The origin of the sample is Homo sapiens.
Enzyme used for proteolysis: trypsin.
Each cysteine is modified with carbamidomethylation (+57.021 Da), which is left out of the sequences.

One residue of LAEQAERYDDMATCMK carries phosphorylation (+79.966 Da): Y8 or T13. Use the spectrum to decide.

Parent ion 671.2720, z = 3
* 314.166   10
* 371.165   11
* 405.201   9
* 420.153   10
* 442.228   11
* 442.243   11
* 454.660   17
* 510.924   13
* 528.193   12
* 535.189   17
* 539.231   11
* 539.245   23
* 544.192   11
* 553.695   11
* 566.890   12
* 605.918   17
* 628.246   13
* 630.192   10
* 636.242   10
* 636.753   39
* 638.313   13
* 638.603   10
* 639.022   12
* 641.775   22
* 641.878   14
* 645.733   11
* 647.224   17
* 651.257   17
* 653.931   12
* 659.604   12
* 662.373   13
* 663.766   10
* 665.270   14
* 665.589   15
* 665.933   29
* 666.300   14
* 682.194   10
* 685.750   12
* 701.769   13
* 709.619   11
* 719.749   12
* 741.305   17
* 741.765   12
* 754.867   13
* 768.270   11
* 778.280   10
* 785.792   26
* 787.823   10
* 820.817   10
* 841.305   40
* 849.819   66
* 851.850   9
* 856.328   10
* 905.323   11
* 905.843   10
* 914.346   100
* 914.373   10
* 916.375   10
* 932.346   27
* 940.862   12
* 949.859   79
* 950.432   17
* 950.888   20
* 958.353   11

Answer: Y8 (LAEQAERY[Phospho]DDMATCMK). When tested against y4 at 539.231, b11²⁺ at 701.769 and y6 at 741.305, the placement at Y8 holds and the placement at T13 does not.

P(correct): 99%
Fragment annotation: {"539.23": "y4", "741.31": "y6", "371.17": "y6²⁺", "856.33": "y7", "685.75": "y10²⁺", "785.79": "y12²⁺", "849.82": "y13²⁺", "914.35": "y14²⁺", "949.86": "y15²⁺", "314.17": "b3", "442.23": "b4", "636.24": "b10²⁺", "701.77": "b11²⁺", "787.82": "b13²⁺", "420.15": "y7-NH3²⁺", "741.77": "y11-NH3²⁺", "841.31": "y13-NH3²⁺", "905.32": "y14-H2O²⁺", "905.84": "y14-NH3²⁺", "940.86": "y15-H2O²⁺", "638.60": "prec-H3PO4³⁺", "665.27": "prec-H2O³⁺", "665.59": "prec-NH3³⁺", "630.19": "int RY[Phospho]DD"}